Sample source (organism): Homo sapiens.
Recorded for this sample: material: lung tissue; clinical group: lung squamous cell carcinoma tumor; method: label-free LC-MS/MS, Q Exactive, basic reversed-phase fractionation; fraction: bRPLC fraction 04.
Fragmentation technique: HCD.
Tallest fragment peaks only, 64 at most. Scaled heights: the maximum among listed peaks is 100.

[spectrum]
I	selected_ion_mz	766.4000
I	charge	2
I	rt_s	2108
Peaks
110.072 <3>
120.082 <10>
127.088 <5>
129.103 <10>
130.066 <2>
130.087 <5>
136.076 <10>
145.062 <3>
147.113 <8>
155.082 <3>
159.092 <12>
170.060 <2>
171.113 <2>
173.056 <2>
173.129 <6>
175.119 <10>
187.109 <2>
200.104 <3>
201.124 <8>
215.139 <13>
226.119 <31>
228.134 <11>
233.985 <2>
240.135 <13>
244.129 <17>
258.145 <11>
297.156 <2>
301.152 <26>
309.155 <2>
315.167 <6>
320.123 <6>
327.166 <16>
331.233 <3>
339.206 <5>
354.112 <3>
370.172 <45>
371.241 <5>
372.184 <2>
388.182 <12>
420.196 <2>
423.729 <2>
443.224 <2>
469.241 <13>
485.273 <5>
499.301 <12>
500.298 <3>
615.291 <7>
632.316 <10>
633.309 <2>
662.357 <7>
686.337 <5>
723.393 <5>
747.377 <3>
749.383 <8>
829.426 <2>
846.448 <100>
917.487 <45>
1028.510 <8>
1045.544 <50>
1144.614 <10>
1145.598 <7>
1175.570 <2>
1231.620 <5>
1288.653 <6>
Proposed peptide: [+43.0058]-SLGSVQAPSYGARPV
Certainty: 0.99
Could also be: -
Modifications: carbamylation on the N-terminus
Formula: C66H106N20O22
Precursor error: +4.2 ppm
Matched intensity: 72%
Organism: Homo sapiens
Precursor neutral mass: 1530.785 Da
Order not shown by the fragments: S1-L2, P8-S9, G11-A12, P14-V15
Marked peaks: immonium Y 136.076; int. GS 145.062; int. LG 171.113; int. SV 187.109; int. QA 200.104; y2+ 215.139; b2-H2O+ 226.119; int. VQ 228.134; int. LGS-H2O 240.135; b2+ 244.129; int. LGS 258.145; int. QAP 297.156; b3+ 301.152; int. SVQ 315.167; b4-H2O+ 370.172; y3+ 371.241; b4+ 388.182; y8++ 423.729; b5-H2O+ 469.241; y5+ 499.301; int. PSYGAR 632.316; y6+ 662.357; y8-NH3+ 829.426; y8+ 846.448; y9+ 917.487; y10-NH3+ 1028.510; y10+ 1045.544; y11+ 1144.614; y13+ 1288.653